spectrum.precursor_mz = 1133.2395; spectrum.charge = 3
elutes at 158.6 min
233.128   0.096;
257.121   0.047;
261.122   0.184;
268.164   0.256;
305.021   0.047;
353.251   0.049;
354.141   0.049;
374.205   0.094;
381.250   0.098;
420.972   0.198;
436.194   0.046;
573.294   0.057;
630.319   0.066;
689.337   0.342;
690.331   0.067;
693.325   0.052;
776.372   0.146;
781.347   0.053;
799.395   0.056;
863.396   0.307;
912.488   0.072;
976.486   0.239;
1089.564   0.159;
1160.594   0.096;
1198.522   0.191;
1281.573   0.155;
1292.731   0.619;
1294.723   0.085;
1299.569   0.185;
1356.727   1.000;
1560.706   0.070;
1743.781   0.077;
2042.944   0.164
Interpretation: VDNVHQFGDWTPYLAQGIPVAIISSPGVM[+15.9949]NR (fairly high)
Modified residues: oxidation on M29; Monoisotopic mass: 3396.6925 Da; Cleavages seen: 12 of 30; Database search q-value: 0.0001; Protein match: Uncharacterized protein TRE1 (TRE1, Q08919)
Fragment assignments: y13 = 1356.727 | y13-CH4SO = 1292.731 | y6 = 689.337 | y8 = 863.396 | int. GIP = 268.164 | y9 = 976.486 | b10 = 1198.522 | b11 = 1299.569 | int. PY = 261.122 | y10 = 1089.564 | b11-H2O = 1281.573 | y7 = 776.372 | int. IPVA = 381.250 | int. PY-CO = 233.128 | y11 = 1160.594 | int. PYL = 374.205 | b15 = 1743.781 | y9-CH4SO = 912.488 | int. PYLAQG = 630.319 | b6 = 693.325 | int. AQG = 257.121 | y3 = 436.194

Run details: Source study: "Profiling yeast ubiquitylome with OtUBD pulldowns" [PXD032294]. The biological material was derived from Saccharomyces cerevisiae. Conditions of this sample: material: whole cell lysate, affinity pulldown eluate; medium: YPD; time: mid-exponential phase. Enzymatic digestion was performed using trypsin. These spectra were measured on Q Exactive.